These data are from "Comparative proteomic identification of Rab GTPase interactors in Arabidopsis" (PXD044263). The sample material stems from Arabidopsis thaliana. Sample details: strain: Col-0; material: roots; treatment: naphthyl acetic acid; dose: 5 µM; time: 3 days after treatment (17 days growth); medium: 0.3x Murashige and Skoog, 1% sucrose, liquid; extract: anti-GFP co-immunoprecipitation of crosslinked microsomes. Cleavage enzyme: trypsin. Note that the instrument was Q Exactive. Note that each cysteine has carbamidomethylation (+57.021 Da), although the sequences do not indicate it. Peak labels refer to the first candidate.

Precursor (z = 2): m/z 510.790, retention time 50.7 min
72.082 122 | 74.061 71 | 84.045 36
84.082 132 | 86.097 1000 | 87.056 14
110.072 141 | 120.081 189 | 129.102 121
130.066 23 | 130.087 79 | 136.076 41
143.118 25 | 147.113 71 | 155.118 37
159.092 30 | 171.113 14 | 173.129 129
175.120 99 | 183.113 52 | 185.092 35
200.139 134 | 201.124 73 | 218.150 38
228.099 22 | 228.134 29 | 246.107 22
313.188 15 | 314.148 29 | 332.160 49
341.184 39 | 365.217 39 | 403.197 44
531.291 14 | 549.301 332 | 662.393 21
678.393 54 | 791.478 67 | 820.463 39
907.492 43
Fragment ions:
mz,ion
147.113,y1 +K
218.150,y2 +A
365.217,y3 +F
549.301,y5 +PS
662.393,y6 +I
820.463,y8 +GT
907.492,y9 +S
201.124,b2 +LS
129.102,y1-H2O
130.087,y1-NH3
200.139,y2-H2O
531.291,y5-H2O
183.113,b2-H2O
341.184,b4-H2O
173.129,a2
185.092,internal-PS
228.099,internal-SGT-H2O
246.107,internal-SGT
332.160,internal-PSF
403.197,internal-PSFA
74.061,T immonium
84.082,K-NH3 immonium
86.097,L/I immonium
120.081,F immonium
Proposed sequence: LSGTIPSFAK [0.99]
Chemical formula: C47H77N11O14; Explained intensity: 78%; Bonds covered: 7 of 9; Neutral mass: 1019.565 Da